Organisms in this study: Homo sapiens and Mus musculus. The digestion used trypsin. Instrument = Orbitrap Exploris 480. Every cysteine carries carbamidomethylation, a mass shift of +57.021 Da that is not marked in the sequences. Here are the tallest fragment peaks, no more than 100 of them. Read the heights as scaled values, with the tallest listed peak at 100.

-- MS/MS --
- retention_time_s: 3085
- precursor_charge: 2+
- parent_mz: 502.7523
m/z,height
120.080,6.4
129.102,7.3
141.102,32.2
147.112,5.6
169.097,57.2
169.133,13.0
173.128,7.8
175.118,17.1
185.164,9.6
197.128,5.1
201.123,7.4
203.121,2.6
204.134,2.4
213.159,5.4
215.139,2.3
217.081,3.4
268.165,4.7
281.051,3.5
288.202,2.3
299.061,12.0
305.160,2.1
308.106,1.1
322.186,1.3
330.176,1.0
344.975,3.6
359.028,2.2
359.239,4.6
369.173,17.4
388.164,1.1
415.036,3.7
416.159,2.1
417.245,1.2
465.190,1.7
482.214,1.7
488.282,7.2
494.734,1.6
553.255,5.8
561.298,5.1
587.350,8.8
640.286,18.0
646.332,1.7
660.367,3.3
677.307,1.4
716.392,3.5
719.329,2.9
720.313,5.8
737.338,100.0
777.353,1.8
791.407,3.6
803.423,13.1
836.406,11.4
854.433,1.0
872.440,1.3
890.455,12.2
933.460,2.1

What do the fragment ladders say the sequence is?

A neutral mass of 1003.490 Da follows from the precursor at m/z 502.7523 with charge 2+.

Start at 19.018 (water plus a proton) and follow the y series from the C-terminus:
y1 175.118: +156.100 = R
y2 322.186: +147.068 = F
y3 482.214: +160.028 = C(+57.02)
y4 553.255: +71.041 = A
y5 640.286: +87.031 = S
y6 737.338: +97.052 = P
y7 836.406: +99.068 = V
y8 933.460: +97.054 = P
End of the y ladder to MH+: 71.04 = A

Here is the b series, read from the N-terminus and starting from a proton (1.007):
b2 169.097: +168.090 = tentatively A + P, order unknown
b3 268.165: +99.068 = V

APVPSACFR, calculated mass 1003.491 Da, is the peptide that was matched.

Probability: 99%
Peak annotations:
- y6, 737.338
- b2, 169.097
- a2, 141.102
- y5, 640.286
- y6 2+, 369.173
- y1, 175.118
- internal-PV-CO, 169.133
- y7, 836.406
- immonium F, 120.080
- y4, 553.255
- y6-NH3, 720.313
- internal-PV, 197.128
- b3, 268.165
- y6-H2O, 719.329
- y2-NH3, 305.160
- internal-PSAC, 416.159
- y8, 933.460
- y3-NH3, 465.190
- y3, 482.214
- y2, 322.186
- internal-CF, 308.106
Likely also present: LSSEVEALR, charge 2, m/z 502.27; its peaks: b2 201.123, y2 288.202, y3 359.239, y4 488.282, y5 587.350, y6 716.392, y7 803.423, y8 890.455